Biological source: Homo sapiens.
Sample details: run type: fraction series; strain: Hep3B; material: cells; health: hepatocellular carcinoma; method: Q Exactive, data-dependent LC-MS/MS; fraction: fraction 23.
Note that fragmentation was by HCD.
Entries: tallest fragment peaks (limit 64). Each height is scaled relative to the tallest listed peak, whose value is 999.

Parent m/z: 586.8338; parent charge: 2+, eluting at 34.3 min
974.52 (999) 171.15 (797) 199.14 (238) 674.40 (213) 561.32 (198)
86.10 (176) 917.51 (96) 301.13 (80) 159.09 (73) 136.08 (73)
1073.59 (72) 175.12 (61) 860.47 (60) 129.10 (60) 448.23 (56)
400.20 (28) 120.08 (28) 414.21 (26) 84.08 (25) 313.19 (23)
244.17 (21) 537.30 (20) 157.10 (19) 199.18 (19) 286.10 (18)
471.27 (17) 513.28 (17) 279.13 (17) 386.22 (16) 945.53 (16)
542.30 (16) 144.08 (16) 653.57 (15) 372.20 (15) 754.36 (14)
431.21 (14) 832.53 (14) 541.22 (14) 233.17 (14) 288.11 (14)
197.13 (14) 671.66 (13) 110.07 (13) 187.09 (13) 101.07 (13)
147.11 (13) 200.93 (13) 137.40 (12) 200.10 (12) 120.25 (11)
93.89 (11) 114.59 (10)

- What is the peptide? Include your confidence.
    VVGGWLLC[Carbamidomethyl]LR (0.99)

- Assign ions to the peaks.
  m/z 175.12: y1
m/z 448.23: y3
m/z 561.32: y4
m/z 674.40: y5
m/z 860.47: y6
m/z 917.51: y7
m/z 974.52: y8
m/z 1073.59: y9
m/z 537.30: y9^2
m/z 199.14: b2
m/z 313.19: b4
m/z 431.21: y3-NH3
m/z 171.15: a2
m/z 129.10: internal-VG-CO
m/z 157.10: internal-VG
m/z 301.13: internal-GGW
m/z 400.20: internal-VGGW
m/z 414.21: internal-GGWL
m/z 86.10: imm L/I
m/z 159.09: imm W